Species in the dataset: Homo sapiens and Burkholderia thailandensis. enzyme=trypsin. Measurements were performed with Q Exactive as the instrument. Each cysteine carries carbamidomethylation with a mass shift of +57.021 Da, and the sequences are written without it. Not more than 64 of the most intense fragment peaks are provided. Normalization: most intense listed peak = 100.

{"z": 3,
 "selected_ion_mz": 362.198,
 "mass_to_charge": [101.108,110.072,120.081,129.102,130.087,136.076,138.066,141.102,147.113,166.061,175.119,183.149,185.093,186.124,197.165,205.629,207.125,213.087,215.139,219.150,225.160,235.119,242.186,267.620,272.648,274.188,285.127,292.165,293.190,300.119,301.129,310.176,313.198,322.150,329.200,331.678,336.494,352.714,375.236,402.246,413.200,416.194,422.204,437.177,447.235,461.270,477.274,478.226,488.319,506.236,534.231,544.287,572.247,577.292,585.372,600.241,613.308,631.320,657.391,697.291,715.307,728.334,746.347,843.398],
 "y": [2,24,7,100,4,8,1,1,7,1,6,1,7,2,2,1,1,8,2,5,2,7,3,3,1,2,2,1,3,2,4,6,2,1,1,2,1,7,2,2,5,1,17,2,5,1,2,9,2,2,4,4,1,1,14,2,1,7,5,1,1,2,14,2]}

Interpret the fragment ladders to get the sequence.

Precursor m/z 362.198, charge 3+, neutral mass 1083.572 Da.

y series, reading in from the C-terminus, initial value water plus a proton (19.018):
y1 147.113: +128.095 = K
y2 310.176: +163.063 = Y
y3 447.235: +137.059 = H
y4 544.287: +97.052 = P
y5 631.320: +87.033 = S
y6 746.347: +115.027 = D
y7 843.398: +97.051 = P
From the last y ion to the whole peptide (MH+): 241.18 = a gap consistent with K + L/I

Combined: {241.18}PDSPHYK. These steps give only the mass of each gap.

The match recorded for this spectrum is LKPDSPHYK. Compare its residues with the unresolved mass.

241.18: LK, 241.179 by calculation
Calculated mass 1083.571 Da; observed 1083.572 Da.

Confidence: 99%
Ion assignments: 101.108 -> Imm-K | 110.072 -> Imm-H | 129.102 -> y1-H2O+ | 130.087 -> y1-NH3+ | 136.076 -> Imm-Y | 147.113 -> y1+ | 225.160 -> b2-NH3+ | 242.186 -> b2+ | 272.648 -> y4++ | 292.165 -> y2-H2O+ | 300.119 -> internal PDS | 310.176 -> y2+ | 322.150 -> internal SPH | 413.200 -> y7-H2O++ | 422.204 -> y7++ | 437.177 -> internal DSPH | 447.235 -> y3+ | 534.231 -> internal PDSPH | 544.287 -> y4+ | 613.308 -> y5-H2O+ | 631.320 -> y5+ | 697.291 -> internal PDSPHY | 728.334 -> y6-H2O+ | 746.347 -> y6+ | 843.398 -> y7+